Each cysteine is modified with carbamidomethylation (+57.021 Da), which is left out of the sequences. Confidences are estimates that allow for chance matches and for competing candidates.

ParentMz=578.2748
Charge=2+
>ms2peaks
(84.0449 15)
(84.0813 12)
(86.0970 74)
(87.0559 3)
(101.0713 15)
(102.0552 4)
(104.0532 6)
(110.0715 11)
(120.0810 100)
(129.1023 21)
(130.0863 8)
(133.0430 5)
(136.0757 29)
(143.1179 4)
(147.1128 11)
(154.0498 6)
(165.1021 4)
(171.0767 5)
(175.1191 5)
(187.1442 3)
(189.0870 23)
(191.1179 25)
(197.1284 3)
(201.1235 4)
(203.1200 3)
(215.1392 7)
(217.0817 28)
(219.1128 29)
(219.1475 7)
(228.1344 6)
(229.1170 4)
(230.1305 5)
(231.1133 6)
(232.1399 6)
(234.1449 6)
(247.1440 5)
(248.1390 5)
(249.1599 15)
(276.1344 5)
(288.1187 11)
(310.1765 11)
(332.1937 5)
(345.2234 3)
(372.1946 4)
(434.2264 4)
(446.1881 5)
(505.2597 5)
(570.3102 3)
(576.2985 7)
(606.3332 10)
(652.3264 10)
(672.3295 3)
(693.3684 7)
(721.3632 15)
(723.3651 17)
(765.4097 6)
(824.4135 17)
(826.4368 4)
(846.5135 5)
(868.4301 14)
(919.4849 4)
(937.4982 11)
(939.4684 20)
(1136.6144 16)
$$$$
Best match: SEAFDNFLGR (high)
Mods: none; Chemical formula: C51H74N14O17; Calculated monoisotopic mass: 1154.5356 Da; Precursor error: -0.5 ppm; Cleavages seen: 7 of 9; Protein match: Dehydrogenase E1 component domain-containing protein (NEMVEDRAFT_v1g145936, A7T4U0); Location: 69-78; Measured neutral mass: 1154.535 Da
Peak identities: 84.04 [Imm-E-H2O] | 86.10 [Imm-L/I] | 87.06 [Imm-N] | 102.06 [Imm-E] | 120.08 [Imm-F] | 175.12 [y1] | 189.09 [a2] | 191.12 [AF-CO internal] | 217.08 [b2] | 219.11 [AF internal] | 232.14 [y2] | 288.12 [b3] | 345.22 [y3] | 606.33 [y5] | 721.36 [y6] | 868.43 [y7] | 939.47 [y8]

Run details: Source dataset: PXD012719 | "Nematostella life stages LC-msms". Taxonomy: Nematostella vectensis. Digested with trypsin. The measurements were made on Q Exactive. The software merged each recognised isotope cluster into one peak at charge 1.